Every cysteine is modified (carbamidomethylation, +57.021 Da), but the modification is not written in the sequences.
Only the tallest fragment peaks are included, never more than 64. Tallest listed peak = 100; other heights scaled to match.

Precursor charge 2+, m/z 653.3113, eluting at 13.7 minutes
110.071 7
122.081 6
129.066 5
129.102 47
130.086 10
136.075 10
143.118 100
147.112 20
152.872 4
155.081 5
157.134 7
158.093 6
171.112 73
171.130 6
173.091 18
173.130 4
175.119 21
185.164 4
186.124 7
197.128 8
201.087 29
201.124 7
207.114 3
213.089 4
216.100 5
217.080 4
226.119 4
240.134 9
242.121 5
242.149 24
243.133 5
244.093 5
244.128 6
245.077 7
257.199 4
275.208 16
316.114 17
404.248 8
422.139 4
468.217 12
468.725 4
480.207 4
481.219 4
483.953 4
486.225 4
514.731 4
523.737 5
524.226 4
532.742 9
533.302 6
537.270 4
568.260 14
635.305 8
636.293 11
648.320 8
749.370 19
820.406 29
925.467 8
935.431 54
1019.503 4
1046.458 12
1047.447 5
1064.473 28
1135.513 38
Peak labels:
| m/z | ion |
|---|---|
| 147.112 | y1 +K |
| 275.208 | y2 +K |
| 404.248 | y3 +E |
| 533.302 | y4 +E |
| 648.320 | y5 +D |
| 749.370 | y6 +T |
| 820.406 | y7 +A |
| 935.431 | y8 +D |
| 468.217 | y8²⁺ |
| 1064.473 | y9 +E |
| 532.742 | y9²⁺ |
| 1135.513 | y10 +A |
| 568.260 | y10²⁺ |
| 171.112 | b2 +GL |
| 242.149 | b3 +A |
| 486.225 | b5 +ED |
| 129.102 | y1-H2O |
| 130.086 | y1-NH3 |
| 257.199 | y2-H2O |
| 1046.458 | y9-H2O |
| 1047.447 | y9-NH3 |
| 523.737 | y9-H2O²⁺ |
| 524.226 | y9-NH3²⁺ |
| 143.118 | a2 |
| 155.081 | int AT-H2O |
| 173.091 | int AT |
| 201.087 | int AE |
| 217.080 | int TD |
| 245.077 | int ED |
| 316.114 | int AED |
Match: GLAEDATDEEKK
Conf.: 99%
Mods: none
Molecular formula: C53H88N14O24
Monoisotopic mass: 1304.6096 Da
Intensity explained: 75%
Backbone bonds with an ion: 10 of 11
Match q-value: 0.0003
Measured neutral mass: 1304.608 Da
Residues whose order the peaks leave open: G1-L2

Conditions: Sample details: organism: human gut metagenome; material: feces (ex vivo cultured gut microbiota). Proteins were digested with trypsin. The measurements used Orbitrap Exploris 480 as the mass spectrometer and HCD for fragmentation.